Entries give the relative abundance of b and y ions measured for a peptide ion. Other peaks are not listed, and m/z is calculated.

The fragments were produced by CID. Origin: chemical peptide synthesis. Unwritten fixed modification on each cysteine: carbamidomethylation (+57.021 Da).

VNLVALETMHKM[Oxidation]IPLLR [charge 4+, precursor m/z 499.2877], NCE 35
175.12	2	y1
201.15	1	y3^2
214.12	14	b2
249.67	2	y4^2
288.20	1	y2
296.19	1	y7^3
327.20	7	b3
341.88	1	y8^3
379.73	1	y6^2
385.56	1	y9^3
401.29	1	y3
419.24	3	y10^3
426.27	3	b4
443.78	2	y7^2
462.25	4	y11^3
499.60	1	b13^3
499.95	1	y12^3
512.31	2	y8^2
523.63	76	y13^3
531.95	1	b14^3
554.79	1	b10^2
556.65	47	y14^3
569.65	1	b15^3
577.83	2	y9^2
594.34	100	y15^3
607.34	1	b16^3
610.39	2	b6
611.42	1	y5
618.84	1	b11^2
628.35	6	y10^2
632.36	39	y16^3
692.88	10	y11^2
739.43	1	b7
748.90	1	b13^2
758.46	1	y6
784.94	14	y13^2
797.43	1	b14^2
834.47	4	y14^2
840.48	1	b8
886.55	1	y7
910.51	1	b16^2
1023.61	1	y8
1236.68	1	b11

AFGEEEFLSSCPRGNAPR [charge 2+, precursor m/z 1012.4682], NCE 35
343.21	7	y3
405.18	2	b4
457.25	5	y4
507.75	5	y9^2
514.27	38	y5
534.22	4	b5
551.26	4	y10^2
607.81	6	y11^2
663.26	9	b6
670.37	2	y6
681.34	100	y12^2
745.86	86	y13^2
755.84	1	b13^2
767.43	23	y7
784.35	2	b14^2
810.33	71	b7
810.38	71	y14^2
841.37	2	b15^2
874.90	9	y15^2
903.42	50	y16^2
923.41	11	b8
925.41	5	b17^2
927.46	12	y8
976.95	15	y17^2
1014.49	1	y9
1097.48	2	b10
1101.52	11	y10
1214.61	4	y11
1257.51	3	b11
1354.56	1	b12
1361.67	3	y12
1490.72	2	y13
1510.66	22	b13
1567.68	4	b14
1619.76	1	y14
1681.73	10	b15
1752.76	20	b16
1805.82	1	y16
1849.82	10	b17
1952.89	1	y17

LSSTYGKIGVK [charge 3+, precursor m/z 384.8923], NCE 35
147.11	1	y1
201.12	15	b2
208.65	1	y4^2
246.18	1	y2
288.16	1	b3
301.21	1	y6^2
303.20	1	y3
369.20	1	b7^2
382.74	1	y7^2
416.29	1	y4
425.74	1	b8^2
433.26	5	y8^2
476.78	96	y9^2
520.29	100	y10^2
544.38	1	y5
552.27	1	b5
601.40	1	y6
609.29	1	b6
737.38	1	b7
764.47	1	y7
865.51	1	y8
907.49	1	b9

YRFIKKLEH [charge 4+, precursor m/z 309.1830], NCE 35
143.06	1	y2^2
156.08	45	y1
160.59	3	b2^2
176.10	1	y4^3
199.61	12	y3^2
218.80	1	y5^3
234.12	5	b3^2
236.81	1	b5^3
256.50	10	y6^3
263.65	7	y4^2
279.51	4	b6^3
285.12	12	y2
305.52	1	y7^3
317.20	3	b7^3
320.17	34	b2
327.70	61	y5^2
354.71	10	b5^2
357.55	100	y8^3
384.24	34	y6^2
398.20	21	y3
418.76	21	b6^2
457.78	22	y7^2
467.24	37	b3
475.30	3	b7^2
526.30	20	y4
535.83	1	y8^2
580.32	4	b4
654.39	1	y5
708.42	1	b5

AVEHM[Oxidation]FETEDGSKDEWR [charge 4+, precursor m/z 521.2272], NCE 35
171.11	5	b2
175.12	1	y1
181.10	1	y2^2
219.11	1	b4^2
245.13	3	y5^3
274.14	1	y6^3
292.63	1	b5^2
293.14	1	y7^3
300.16	1	b3
303.14	1	y4^2
331.49	1	y8^3
361.20	3	y2
366.16	1	b6^2
367.19	1	y5^2
374.50	1	y9^3
408.18	6	y10^3
410.70	1	y6^2
430.68	9	b7^2
437.21	1	b4
439.21	6	y7^2
451.20	1	y11^3
481.21	2	b8^2
490.24	3	y3
493.21	4	b13^3
496.73	8	y8^2
500.22	4	y12^3
531.56	1	b14^3
545.73	3	b9^2
549.23	1	y13^3
561.25	7	y9^2
584.25	2	b5
594.92	5	y14^3
603.24	3	b10^2
605.27	1	y4
611.77	20	y10^2
637.93	100	y15^3
670.95	10	y16^3
675.27	1	b12^2
676.29	7	y11^2
731.32	3	b6
733.36	1	y5
739.32	1	b13^2
749.83	1	y12^2
820.39	1	y6
823.34	3	y13^2
860.36	2	b7
861.35	1	b15^2
877.42	1	y7
891.87	1	y14^2
954.39	1	b16^2
956.39	1	y15^2
961.41	1	b8
992.44	1	y8
1090.45	1	b9
1349.53	1	b12

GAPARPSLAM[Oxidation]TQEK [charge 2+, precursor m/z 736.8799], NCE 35
226.12	3	b3
276.16	13	y2
297.16	2	b4
319.17	2	b7^2
404.21	6	y3
411.24	2	b9^2
418.71	1	y7^2
453.26	36	b5
462.23	2	y8^2
505.26	22	y4
510.76	4	y9^2
535.28	9	b11^2
550.31	5	b6
588.81	12	y10^2
599.31	16	b12^2
637.34	8	b7
652.30	13	y5
663.83	40	b13^2
672.85	100	y12^2
708.37	15	y13^2
723.33	15	y6
750.43	20	b8
821.46	30	b9
923.45	2	y8
968.50	26	b10
1020.50	37	y9
1069.55	19	b11
1176.60	1	y10
1197.60	27	b12
1247.64	2	y11
1326.65	25	b13
1344.69	5	y12

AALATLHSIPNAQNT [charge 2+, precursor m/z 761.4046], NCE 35
234.11	1	y2
256.17	1	b3
327.20	2	b4
339.70	1	b7^2
362.17	3	y3
383.22	1	b8^2
428.25	1	b5
433.20	1	y4
488.28	1	b10^2
491.24	1	y9^2
541.33	1	b6
545.31	1	b11^2
547.25	1	y5
580.82	1	b12^2
598.31	1	y11^2
633.83	1	y12^2
644.30	100	y6
678.39	1	b7
690.37	1	y13^2
701.88	17	b14^2
765.43	1	b8
844.42	1	y8
878.51	96	b9
975.56	2	b10
981.47	1	y9
1089.61	4	b11
1094.56	1	y10
1160.64	9	b12
1195.61	1	y11
1266.64	1	y12
1288.70	9	b13
1379.73	1	y13